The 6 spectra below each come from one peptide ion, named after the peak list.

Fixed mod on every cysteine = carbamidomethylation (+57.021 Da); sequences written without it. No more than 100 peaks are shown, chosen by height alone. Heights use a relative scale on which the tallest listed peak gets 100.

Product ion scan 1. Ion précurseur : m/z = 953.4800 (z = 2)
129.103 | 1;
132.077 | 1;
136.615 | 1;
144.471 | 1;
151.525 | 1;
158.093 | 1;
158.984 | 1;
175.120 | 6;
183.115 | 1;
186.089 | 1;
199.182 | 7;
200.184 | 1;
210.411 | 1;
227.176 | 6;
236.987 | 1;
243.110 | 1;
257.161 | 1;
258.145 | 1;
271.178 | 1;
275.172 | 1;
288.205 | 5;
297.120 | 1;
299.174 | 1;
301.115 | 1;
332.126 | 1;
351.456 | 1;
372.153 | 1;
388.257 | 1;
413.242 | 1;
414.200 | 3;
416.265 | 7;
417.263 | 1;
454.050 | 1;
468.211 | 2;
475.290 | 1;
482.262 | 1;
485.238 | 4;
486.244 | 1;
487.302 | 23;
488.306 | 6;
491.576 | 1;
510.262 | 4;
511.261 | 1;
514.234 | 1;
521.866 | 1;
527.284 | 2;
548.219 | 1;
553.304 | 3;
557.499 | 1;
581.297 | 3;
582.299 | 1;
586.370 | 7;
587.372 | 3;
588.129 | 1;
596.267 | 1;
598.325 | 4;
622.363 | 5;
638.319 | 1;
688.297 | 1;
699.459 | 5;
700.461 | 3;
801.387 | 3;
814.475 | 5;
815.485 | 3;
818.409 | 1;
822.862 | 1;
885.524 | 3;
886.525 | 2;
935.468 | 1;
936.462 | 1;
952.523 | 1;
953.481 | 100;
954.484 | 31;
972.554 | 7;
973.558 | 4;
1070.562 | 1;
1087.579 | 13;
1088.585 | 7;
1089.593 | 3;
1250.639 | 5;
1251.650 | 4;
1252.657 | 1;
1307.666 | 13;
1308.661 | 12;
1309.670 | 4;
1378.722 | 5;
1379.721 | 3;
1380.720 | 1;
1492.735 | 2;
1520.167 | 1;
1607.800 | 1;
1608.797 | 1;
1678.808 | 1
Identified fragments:
175.120 → y1 +R
288.205 → y2 +L
416.265 → y3 +Q
487.302 → y4 +A
586.370 → y5 +V
699.459 → y6 +L
814.475 → y7 +D
885.524 → y8 +A
972.554 → y9 +S
1087.579 → y10 +D
1250.639 → y11 +Y
1307.666 → y12 +G
1492.735 → y14 +NA
1678.808 → y16 +AD
227.176 → b2 +II
413.242 → b4 +AD
527.284 → b5 +N
598.325 → b6 +A
818.409 → b8 +GY
158.093 → y1-NH3
271.178 → y2-NH3
1070.562 → y10-NH3
510.262 → b5-NH3
581.297 → b6-NH3
638.319 → b7-NH3
801.387 → b8-NH3
199.182 → a2
186.089 → NA internal
243.110 → NAG internal
299.174 → VAQ internal
301.115 → ADN internal
372.153 → ADNA internal
414.200 → IADN internal
200.184 → a2 isotope
488.306 → y4 isotope
511.261 → b5-NH3 isotope
582.299 → b6-NH3 isotope
587.372 → y5 isotope
700.461 → y6 isotope
815.485 → y7 isotope
886.525 → y8 isotope
973.558 → y9 isotope
1088.585 → y10 isotope
1089.593 → y10 2nd isotope
1251.650 → y11 isotope
1252.657 → y11 2nd isotope
1308.661 → y12 isotope
1309.670 → y12 2nd isotope
Sequence: IIADNAGYDSADLVAQLR as its M+1 isotope (high, 90%)
PTMs: none
Elemental formula: C82H133N23O29
Theoretical neutral mass: 1903.9640 Da
Precursor neutral mass: 1904.945 Da (M+1 peak)

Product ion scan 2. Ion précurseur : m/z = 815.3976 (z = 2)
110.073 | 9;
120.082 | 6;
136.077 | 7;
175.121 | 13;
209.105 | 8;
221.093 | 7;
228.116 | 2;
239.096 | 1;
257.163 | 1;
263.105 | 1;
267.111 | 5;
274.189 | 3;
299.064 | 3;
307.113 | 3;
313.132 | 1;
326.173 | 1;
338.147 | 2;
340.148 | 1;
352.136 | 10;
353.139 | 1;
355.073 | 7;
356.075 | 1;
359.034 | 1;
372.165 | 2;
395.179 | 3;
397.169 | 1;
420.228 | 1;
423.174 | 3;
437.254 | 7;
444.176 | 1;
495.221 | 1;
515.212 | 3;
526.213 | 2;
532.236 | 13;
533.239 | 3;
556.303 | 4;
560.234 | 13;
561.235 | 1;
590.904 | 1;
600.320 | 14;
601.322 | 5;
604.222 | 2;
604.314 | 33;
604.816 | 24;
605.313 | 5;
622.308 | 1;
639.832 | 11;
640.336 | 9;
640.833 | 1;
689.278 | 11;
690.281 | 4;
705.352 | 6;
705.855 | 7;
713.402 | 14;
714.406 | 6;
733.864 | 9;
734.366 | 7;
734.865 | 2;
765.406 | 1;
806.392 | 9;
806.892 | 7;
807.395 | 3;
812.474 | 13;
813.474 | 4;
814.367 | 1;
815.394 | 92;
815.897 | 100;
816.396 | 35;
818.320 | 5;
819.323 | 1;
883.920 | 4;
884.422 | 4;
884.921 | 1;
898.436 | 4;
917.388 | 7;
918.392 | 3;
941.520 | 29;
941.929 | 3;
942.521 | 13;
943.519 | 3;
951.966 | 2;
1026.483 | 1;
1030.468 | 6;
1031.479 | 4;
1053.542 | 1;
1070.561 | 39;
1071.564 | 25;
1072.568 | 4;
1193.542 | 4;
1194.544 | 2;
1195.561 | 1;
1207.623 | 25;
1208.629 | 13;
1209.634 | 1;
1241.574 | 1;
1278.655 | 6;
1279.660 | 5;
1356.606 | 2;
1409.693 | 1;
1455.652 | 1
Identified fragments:
175.121 → y1 +R
274.189 → y2 +V
437.254 → y3 +Y
600.320 → y4 +Y
713.402 → y5 +I
812.474 → y6 +V
941.520 → y7 +E
1070.561 → y8 +E
1207.623 → y9 +H
604.314 → y9 2+
1278.655 → y10 +A
639.832 → y10 2+
1409.693 → y11 +M
705.352 → y11 2+
733.864 → y12 2+ +G
221.093 → b2 +YG
352.136 → b3 +M
423.174 → b4 +A
560.234 → b5 +H
689.278 → b6 +E
818.320 → b7 +E
917.388 → b8 +V
1030.468 → b9 +I
1193.542 → b10 +Y
1356.606 → b11 +Y
257.163 → y2-NH3
420.228 → y3-NH3
1053.542 → y8-NH3
395.179 → a4
532.236 → a5
806.392 → precursor-H2O 2+
815.394 → precursor 2+
209.105 → AH internal
267.111 → HE internal
338.147 → AHE internal
340.148 → MAH internal
397.169 → GMAH internal
495.221 → HEEV internal
110.073 → imm(H)
136.077 → imm(Y)
353.139 → b3 isotope
533.239 → a5 isotope
561.235 → b5 isotope
601.322 → y4 isotope
604.816 → y9 2+ isotope
605.313 → y9 2+ 2nd isotope
640.336 → y10 2+ isotope
640.833 → y10 2+ 2nd isotope
690.281 → b6 isotope
705.855 → y11 2+ isotope
714.406 → y5 isotope
734.366 → y12 2+ isotope
734.865 → y12 2+ 2nd isotope
806.892 → precursor-H2O 2+ isotope
807.395 → precursor-H2O 2+ 2nd isotope
813.474 → y6 isotope
815.897 → precursor 2+ isotope
816.396 → precursor 2+ 2nd isotope
819.323 → b7 isotope
918.392 → b8 isotope
942.521 → y7 isotope
943.519 → y7 2nd isotope
1031.479 → b9 isotope
1071.564 → y8 isotope
1072.568 → y8 2nd isotope
1194.544 → b10 isotope
1208.629 → y9 isotope
1209.634 → y9 2nd isotope
1279.660 → y10 isotope
Sequence: YGMAHEEVIYYVR (very high, 99%)
PTMs: none
Elemental formula: C75H108N18O21S
Theoretical neutral mass: 1628.7657 Da
Precursor neutral mass: 1628.781 Da

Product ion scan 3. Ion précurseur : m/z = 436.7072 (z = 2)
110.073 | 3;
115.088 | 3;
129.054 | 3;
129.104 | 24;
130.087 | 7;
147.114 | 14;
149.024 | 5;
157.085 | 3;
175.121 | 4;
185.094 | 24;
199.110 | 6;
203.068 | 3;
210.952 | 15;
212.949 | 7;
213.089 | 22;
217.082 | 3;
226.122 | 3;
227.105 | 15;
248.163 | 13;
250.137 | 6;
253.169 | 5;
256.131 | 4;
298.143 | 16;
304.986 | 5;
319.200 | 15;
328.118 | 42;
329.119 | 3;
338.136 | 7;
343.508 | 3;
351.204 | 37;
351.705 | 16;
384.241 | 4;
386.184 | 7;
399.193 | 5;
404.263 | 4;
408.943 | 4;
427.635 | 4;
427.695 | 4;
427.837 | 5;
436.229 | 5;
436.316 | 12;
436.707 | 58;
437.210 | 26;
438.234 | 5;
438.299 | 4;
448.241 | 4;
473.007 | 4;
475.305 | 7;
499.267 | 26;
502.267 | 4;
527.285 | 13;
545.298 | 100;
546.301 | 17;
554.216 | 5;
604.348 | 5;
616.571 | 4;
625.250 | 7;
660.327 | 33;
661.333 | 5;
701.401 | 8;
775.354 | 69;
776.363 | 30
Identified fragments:
147.114 → y1 +K
248.163 → y2 +T
319.200 → y3 +A
448.241 → y4 +E
545.298 → y5 +P
660.327 → y6 +D
775.354 → y7 +D
213.089 → b2 +PD
328.118 → b3 +D
554.216 → b5 +PE
625.250 → b6 +A
129.104 → y1-H2O
130.087 → y1-NH3
527.285 → y5-H2O
185.094 → a2
436.707 → precursor 2+
199.110 → PE-CO internal
227.105 → PE internal
298.143 → PEA internal
399.193 → PEAT internal
329.119 → b3 isotope
437.210 → precursor 2+ isotope
546.301 → y5 isotope
661.333 → y6 isotope
776.363 → y7 isotope
Sequence: PDDPEATK (very high, 99%)
PTMs: none
Elemental formula: C36H57N9O16
Theoretical neutral mass: 871.3923 Da
Precursor neutral mass: 871.400 Da

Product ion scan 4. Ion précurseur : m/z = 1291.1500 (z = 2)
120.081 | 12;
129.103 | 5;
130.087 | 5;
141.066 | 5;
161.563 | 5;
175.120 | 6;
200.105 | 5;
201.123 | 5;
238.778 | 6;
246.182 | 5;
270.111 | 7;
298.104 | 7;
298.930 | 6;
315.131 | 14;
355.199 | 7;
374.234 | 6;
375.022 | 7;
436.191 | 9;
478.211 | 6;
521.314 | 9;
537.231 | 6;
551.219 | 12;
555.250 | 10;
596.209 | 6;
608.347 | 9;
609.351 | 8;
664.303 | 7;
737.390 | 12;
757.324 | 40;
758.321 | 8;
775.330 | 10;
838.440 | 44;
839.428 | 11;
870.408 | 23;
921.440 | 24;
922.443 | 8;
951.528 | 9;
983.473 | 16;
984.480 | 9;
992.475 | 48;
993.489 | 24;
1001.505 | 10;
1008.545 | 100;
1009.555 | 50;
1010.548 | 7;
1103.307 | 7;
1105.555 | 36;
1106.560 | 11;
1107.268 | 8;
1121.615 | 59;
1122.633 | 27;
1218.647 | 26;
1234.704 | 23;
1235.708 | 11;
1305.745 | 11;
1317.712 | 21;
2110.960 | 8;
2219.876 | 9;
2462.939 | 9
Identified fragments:
246.182 → y2 +VK
521.314 → y4 +FQ
608.347 → y5 +S
737.390 → y6 +E
838.440 → y7 +T
951.528 → y8 +I
1008.545 → y9 +G
1121.615 → y10 +L
1234.704 → y11 +I
1305.745 → y12 +A
129.103 → y1-H2O
130.087 → y1-NH3
120.081 → imm(F)
1009.555 → y9 isotope
1235.708 → y11 isotope
Sequence: GLDMREGTIGDMAILGITESFQVK (high, 90%)
PTMs: none
Elemental formula: C111H185N29O37S2
Theoretical neutral mass: 2580.2928 Da
Precursor neutral mass: 2580.285 Da

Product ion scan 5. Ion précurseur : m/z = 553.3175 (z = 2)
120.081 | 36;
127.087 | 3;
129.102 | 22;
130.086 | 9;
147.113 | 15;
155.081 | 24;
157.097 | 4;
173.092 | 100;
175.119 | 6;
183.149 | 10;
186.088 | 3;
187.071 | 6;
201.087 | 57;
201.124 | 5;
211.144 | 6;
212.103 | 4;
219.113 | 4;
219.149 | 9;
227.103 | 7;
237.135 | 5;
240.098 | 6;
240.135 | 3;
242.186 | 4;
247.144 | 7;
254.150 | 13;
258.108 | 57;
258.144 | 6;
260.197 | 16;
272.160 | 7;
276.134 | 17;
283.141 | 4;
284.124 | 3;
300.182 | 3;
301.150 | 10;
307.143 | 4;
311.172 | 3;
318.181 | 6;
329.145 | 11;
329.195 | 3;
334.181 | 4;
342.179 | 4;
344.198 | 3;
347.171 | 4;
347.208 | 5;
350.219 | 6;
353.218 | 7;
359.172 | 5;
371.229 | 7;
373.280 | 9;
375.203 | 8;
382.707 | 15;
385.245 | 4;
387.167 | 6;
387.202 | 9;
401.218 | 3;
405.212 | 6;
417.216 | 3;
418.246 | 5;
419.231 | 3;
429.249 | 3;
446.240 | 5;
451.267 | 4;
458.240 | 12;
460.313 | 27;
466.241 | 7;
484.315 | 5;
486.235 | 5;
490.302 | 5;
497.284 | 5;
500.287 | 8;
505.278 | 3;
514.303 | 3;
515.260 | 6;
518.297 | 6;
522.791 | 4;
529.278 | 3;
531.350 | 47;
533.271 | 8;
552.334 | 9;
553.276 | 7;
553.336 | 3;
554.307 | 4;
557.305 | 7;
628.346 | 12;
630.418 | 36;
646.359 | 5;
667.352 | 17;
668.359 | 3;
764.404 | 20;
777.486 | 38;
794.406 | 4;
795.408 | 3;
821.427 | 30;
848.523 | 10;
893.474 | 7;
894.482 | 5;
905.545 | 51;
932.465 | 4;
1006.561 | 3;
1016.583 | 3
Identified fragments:
147.113 → y1 +K
260.197 → y2 +I
373.280 → y3 +L
460.313 → y4 +S
531.350 → y5 +A
630.418 → y6 +V
777.486 → y7 +F
848.523 → y8 +A
905.545 → y9 +G
201.087 → b2 +AE
258.108 → b3 +G
329.145 → b4 +A
129.102 → y1-H2O
130.086 → y1-NH3
242.186 → y2-H2O
1016.583 → y10-H2O
240.098 → b3-H2O
173.092 → a2
301.150 → a4
187.071 → EG internal
201.124 → SL internal
219.113 → AF internal
219.149 → FV-CO internal
240.135 → VAS-H2O internal
247.144 → FV internal
254.150 → ASL-H2O internal
258.144 → VAS internal
272.160 → ASL internal
276.134 → GAF internal
318.181 → AFV internal
371.229 → VASL internal
375.203 → GAFV internal
385.245 → ASLI internal
405.212 → FVAS internal
120.081 → imm(F)
Sequence: AEGAFVASLIK (very high, 99%)
PTMs: none
Elemental formula: C51H84N12O15
Theoretical neutral mass: 1104.6179 Da
Precursor neutral mass: 1104.620 Da

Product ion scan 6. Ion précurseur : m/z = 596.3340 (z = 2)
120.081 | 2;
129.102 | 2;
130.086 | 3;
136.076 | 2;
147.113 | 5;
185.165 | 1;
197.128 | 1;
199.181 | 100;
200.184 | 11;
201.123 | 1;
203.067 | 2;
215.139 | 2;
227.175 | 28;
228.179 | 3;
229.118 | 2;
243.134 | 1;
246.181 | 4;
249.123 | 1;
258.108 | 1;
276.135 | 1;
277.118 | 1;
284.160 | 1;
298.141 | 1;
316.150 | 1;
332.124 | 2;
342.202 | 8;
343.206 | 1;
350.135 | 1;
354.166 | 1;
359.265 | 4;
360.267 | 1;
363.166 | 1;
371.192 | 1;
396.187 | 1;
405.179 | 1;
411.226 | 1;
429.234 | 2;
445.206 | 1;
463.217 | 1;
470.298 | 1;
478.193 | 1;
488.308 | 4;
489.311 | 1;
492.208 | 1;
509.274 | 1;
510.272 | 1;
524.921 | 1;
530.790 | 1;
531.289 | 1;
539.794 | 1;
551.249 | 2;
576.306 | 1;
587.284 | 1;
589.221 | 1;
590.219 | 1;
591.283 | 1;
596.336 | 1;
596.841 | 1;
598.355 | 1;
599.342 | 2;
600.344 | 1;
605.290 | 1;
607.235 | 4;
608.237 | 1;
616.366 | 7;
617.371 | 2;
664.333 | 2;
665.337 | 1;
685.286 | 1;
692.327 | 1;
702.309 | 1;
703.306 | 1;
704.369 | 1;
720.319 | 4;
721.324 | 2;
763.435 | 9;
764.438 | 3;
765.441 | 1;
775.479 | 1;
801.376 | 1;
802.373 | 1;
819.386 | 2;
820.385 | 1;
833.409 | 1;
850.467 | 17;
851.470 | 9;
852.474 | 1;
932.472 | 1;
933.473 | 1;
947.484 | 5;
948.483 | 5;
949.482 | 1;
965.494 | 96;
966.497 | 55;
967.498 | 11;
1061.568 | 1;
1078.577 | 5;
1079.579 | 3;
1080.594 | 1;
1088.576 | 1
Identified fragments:
147.113 → y1 +K
246.181 → y2 +V
359.265 → y3 +I
488.308 → y4 +E
616.366 → y5 +Q
763.435 → y6 +F
850.467 → y7 +S
965.494 → y8 +D
1078.577 → y9 +I
539.794 → y9 2+
227.175 → b2 +LI
342.202 → b3 +D
429.234 → b4 +S
576.306 → b5 +F
833.409 → b7 +QE
129.102 → y1-H2O
130.086 → y1-NH3
470.298 → y4-H2O
598.355 → y5-H2O
599.342 → y5-NH3
947.484 → y8-H2O
530.790 → y9-H2O 2+
411.226 → b4-H2O
199.181 → a2
596.336 → precursor 2+
201.123 → ID-CO internal
203.067 → DS internal
215.139 → EI-CO internal
229.118 → ID internal
243.134 → EI internal
258.108 → QE internal
276.135 → FQ internal
298.141 → IDS-H2O internal
316.150 → IDS internal
332.124 → DSF-H2O internal
350.135 → DSF internal
363.166 → SFQ internal
371.192 → QEI internal
405.179 → FQE internal
463.217 → IDSF internal
478.193 → DSFQ internal
492.208 → SFQE internal
120.081 → imm(F)
200.184 → a2 isotope
228.179 → b2 isotope
343.206 → b3 isotope
360.267 → y3 isotope
489.311 → y4 isotope
596.841 → precursor 2+ isotope
600.344 → y5-NH3 isotope
617.371 → y5 isotope
764.438 → y6 isotope
765.441 → y6 2nd isotope
851.470 → y7 isotope
852.474 → y7 2nd isotope
948.483 → y8-H2O isotope
949.482 → y8-H2O 2nd isotope
966.497 → y8 isotope
967.498 → y8 2nd isotope
1079.579 → y9 isotope
Sequence: LIDSFQEIVK (very high, 99%)
PTMs: none
Elemental formula: C55H90N12O17
Theoretical neutral mass: 1190.6547 Da
Precursor neutral mass: 1190.653 Da

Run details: Organism(s): Homo sapiens. Fragmentation by HCD.